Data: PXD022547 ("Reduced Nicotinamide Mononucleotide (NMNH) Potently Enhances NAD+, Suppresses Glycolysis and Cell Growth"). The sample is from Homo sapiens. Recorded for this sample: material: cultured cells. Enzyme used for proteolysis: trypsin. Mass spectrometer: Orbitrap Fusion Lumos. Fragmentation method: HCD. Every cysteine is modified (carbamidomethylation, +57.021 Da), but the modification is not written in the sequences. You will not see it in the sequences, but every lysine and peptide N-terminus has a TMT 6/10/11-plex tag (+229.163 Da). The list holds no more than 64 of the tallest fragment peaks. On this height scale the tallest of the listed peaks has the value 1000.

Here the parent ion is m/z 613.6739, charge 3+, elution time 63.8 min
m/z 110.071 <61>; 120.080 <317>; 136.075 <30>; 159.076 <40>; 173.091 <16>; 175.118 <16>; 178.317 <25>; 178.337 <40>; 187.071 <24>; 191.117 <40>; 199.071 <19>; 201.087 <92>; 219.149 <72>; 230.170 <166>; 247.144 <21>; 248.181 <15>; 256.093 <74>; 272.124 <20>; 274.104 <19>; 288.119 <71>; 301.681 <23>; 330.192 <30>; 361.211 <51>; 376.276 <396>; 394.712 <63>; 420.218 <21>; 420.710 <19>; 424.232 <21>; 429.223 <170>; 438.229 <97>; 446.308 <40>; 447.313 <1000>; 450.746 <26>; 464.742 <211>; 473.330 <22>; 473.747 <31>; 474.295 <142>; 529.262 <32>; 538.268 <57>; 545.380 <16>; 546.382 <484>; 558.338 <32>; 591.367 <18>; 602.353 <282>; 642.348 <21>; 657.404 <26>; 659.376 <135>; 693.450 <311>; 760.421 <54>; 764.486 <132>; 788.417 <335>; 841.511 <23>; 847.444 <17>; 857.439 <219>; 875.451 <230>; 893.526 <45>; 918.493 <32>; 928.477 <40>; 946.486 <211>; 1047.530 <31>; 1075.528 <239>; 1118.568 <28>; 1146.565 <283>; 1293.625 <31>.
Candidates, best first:
1. MLQGESAEAFVAK (near certain, 99%)
Chemical formula: C76[13C]8H137N17[15N]2O24S
Mass error: -0.8 ppm
Backbone bonds with an ion: 12 of 12
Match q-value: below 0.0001
Protein match: U3 small nucleolar RNA-associated protein 6 homolog (UTP6, Q9NYH9)
Position in protein: 576-588
Order not fixed by the main ion series: none
Annotation: 447.313 -> y2 | 546.382 -> y3 | 376.276 -> y1 | 788.417 -> b5 | 120.080 -> imm. F | 693.450 -> y4 | 1146.565 -> b9 | 602.353 -> b3 | 1075.528 -> b8 | 875.451 -> b6 | 857.439 -> b6-H2O | 946.486 -> b7 | 230.170 -> tag ion | 474.295 -> b2 | 659.376 -> b4 | 764.486 -> y5 | 201.087 -> int(AE) | 256.093 -> int(GES-H2O) | 219.149 -> int(FV-CO) | 288.119 -> int(ESA) | 760.421 -> a5 | 361.211 -> b1 | 893.526 -> y6 | 159.076 -> int(SA) | 928.477 -> b7-H2O | 918.493 -> a7 | 1293.625 -> b10 | 1047.530 -> a8 | 1118.568 -> a9 | 187.071 -> int(GE) | 642.348 -> b4-NH3 | 247.144 -> int(FV) | 272.124 -> int(AEA) | 274.104 -> int(GES) | 173.091 -> int(AE-CO)